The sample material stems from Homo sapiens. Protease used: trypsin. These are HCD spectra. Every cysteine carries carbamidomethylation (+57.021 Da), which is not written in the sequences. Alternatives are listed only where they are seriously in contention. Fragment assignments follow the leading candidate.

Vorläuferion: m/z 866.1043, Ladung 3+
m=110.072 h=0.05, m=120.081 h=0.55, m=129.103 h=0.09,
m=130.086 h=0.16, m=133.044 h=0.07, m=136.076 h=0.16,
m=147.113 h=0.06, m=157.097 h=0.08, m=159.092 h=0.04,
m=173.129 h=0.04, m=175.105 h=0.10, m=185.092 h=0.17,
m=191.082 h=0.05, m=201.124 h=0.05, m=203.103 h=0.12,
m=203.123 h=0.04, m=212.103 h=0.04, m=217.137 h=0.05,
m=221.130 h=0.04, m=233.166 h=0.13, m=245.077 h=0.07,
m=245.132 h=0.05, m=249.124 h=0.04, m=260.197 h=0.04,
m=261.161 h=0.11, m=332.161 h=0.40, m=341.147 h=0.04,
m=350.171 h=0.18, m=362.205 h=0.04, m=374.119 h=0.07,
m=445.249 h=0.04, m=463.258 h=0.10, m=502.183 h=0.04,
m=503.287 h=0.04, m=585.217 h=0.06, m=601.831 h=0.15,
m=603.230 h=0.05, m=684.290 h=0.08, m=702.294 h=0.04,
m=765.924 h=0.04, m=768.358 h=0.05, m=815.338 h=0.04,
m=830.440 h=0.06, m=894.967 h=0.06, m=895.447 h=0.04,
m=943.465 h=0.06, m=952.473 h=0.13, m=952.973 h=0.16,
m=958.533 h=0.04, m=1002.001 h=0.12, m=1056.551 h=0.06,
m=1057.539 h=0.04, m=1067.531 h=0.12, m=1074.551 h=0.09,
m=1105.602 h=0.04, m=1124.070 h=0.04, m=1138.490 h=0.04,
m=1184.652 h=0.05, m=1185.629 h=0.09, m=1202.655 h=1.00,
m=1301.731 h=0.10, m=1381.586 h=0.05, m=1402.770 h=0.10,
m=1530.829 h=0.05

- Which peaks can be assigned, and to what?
  y1: 147.11
y2: 260.20
y4: 503.29
y8: 958.53
y9: 1105.60
y10: 1202.66
y10^2: 601.83
y11: 1301.73
y12: 1402.77
y13: 1530.83
y13^2: 765.92
y14^2: 830.44
y15^2: 894.97
y16^2: 952.47
y17^2: 1002.00
y18^2: 1067.53
y19^2: 1124.07
b2: 203.10
b3: 350.17
b4: 463.26
y1-H2O: 129.10
y1-NH3: 130.09
y10-H2O: 1184.65
y10-NH3: 1185.63
y16-H2O^2: 943.47
b2-H2O: 185.09
b3-H2O: 332.16
b4-H2O: 445.25
a2: 175.11
int. TV-CO: 173.13
int. TV: 201.12
int. LM-CO: 217.14
int. TF-CO: 221.13
int. FL-CO: 233.17
int. DE: 245.08
int. LM: 245.13
int. TF: 249.12
int. FL: 261.16
int. TFL: 362.21
int. DEE: 374.12
int. DEEQ: 502.18
imm F: 120.08
y16^2+i: 952.97

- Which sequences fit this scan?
    TTFLMVDEEQTVPFALRDENLK 99%